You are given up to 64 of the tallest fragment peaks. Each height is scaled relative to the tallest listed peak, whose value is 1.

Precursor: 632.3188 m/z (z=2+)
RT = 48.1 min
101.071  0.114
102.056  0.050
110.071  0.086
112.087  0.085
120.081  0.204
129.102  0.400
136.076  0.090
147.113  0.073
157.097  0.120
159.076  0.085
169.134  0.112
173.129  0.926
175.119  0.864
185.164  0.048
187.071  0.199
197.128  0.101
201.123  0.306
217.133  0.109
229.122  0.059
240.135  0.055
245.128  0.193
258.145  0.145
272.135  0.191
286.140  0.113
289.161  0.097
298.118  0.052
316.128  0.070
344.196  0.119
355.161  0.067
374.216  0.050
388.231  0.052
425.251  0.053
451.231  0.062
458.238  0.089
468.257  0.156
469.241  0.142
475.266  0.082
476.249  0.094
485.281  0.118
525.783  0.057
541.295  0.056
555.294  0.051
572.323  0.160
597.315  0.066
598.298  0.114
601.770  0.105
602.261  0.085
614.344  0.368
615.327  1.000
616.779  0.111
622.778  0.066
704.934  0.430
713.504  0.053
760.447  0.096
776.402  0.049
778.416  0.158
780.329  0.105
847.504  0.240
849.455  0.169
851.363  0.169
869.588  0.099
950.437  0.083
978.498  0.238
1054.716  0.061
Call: DAVEAYQLAQR - 99%
Precursor neutral mass: 1262.623 Da
Peak assignments: 101.071: imm Q | 102.056: imm E | 112.087: imm R-NH3 | 136.076: imm Y | 159.076: a2 | 175.119: y1 | 187.071: b2 | 258.145: a3 | 286.140: b3 | 374.216: y3 | 476.249: internal AYQL | 778.416: y6 | 849.455: y7 | 978.498: y8

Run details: Species: Homo sapiens. Conditions of this sample: strain: HEK293; material: cell lysate; extract: GFP-Trap affinity pull-down. Protease used: trypsin. The mass spectrometer used was Q Exactive HF-X, with HCD as the fragmentation method.